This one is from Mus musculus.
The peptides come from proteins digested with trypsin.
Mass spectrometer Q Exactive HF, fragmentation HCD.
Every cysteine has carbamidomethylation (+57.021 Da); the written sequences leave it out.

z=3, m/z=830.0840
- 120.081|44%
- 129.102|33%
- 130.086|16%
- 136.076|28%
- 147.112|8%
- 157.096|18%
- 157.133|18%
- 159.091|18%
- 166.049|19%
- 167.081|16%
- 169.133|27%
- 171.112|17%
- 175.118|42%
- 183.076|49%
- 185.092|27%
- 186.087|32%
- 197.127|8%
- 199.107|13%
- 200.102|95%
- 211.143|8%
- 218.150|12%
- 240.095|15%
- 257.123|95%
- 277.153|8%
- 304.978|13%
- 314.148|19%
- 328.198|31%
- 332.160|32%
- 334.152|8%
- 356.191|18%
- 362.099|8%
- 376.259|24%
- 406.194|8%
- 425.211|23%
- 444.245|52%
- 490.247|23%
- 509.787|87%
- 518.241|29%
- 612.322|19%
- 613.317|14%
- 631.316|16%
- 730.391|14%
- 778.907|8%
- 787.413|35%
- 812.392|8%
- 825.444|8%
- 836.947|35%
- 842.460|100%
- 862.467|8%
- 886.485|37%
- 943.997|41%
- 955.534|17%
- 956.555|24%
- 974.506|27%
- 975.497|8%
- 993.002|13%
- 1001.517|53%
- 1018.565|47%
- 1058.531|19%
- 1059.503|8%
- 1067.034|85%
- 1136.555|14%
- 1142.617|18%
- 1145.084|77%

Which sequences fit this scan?
AQGVMDDVVNNVIDHIRPGPWR 99%

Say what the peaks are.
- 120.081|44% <unknown>
- 129.102|33% <GV-CO internal>
- 130.086|16% <unknown>
- 136.076|28% <unknown>
- 147.112|8% <unknown>
- 157.096|18% <GV internal>
- 157.133|18% <unknown>
- 159.091|18% <imm W>
- 166.049|19% <unknown>
- 167.081|16% <unknown>
- 169.133|27% <unknown>
- 171.112|17% <unknown>
- 175.118|42% <y1>
- 183.076|49% <b2-NH3>
- 185.092|27% <unknown>
- 186.087|32% <QG internal>
- 197.127|8% <unknown>
- 199.107|13% <unknown>
- 200.102|95% <b2>
- 211.143|8% <unknown>
- 218.150|12% <unknown>
- 240.095|15% <b3-NH3>
- 257.123|95% <b3>
- 277.153|8% <unknown>
- 304.978|13% <unknown>
- 314.148|19% <unknown>
- 328.198|31% <a4>
- 332.160|32% <unknown>
- 334.152|8% <unknown>
- 356.191|18% <b4>
- 362.099|8% <MDD internal>
- 376.259|24% <unknown>
- 406.194|8% <unknown>
- 425.211|23% <unknown>
- 444.245|52% <unknown>
- 490.247|23% <unknown>
- 509.787|87% <y8(2+)>
- 518.241|29% <unknown>
- 612.322|19% <y5>
- 613.317|14% <unknown>
- 631.316|16% <unknown>
- 730.391|14% <y12(2+)>
- 778.907|8% <y13-NH3(2+)>
- 787.413|35% <y13(2+)>
- 812.392|8% <unknown>
- 825.444|8% <unknown>
- 836.947|35% <y14(2+)>
- 842.460|100% <unknown>
- 862.467|8% <unknown>
- 886.485|37% <y15(2+)>
- 943.997|41% <y16(2+)>
- 955.534|17% <unknown>
- 956.555|24% <unknown>
- 974.506|27% <unknown>
- 975.497|8% <unknown>
- 993.002|13% <y17-NH3(2+)>
- 1001.517|53% <y17(2+)>
- 1018.565|47% <y8>
- 1058.531|19% <unknown>
- 1059.503|8% <unknown>
- 1067.034|85% <y18(2+)>
- 1136.555|14% <y20-NH3(2+)>
- 1142.617|18% <unknown>
- 1145.084|77% <y20(2+)>

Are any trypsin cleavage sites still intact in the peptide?
Missed sites: 0.

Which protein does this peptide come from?
StAR-related lipid transfer protein 4 (Stard4, Q99JV5), residues 71 to 92.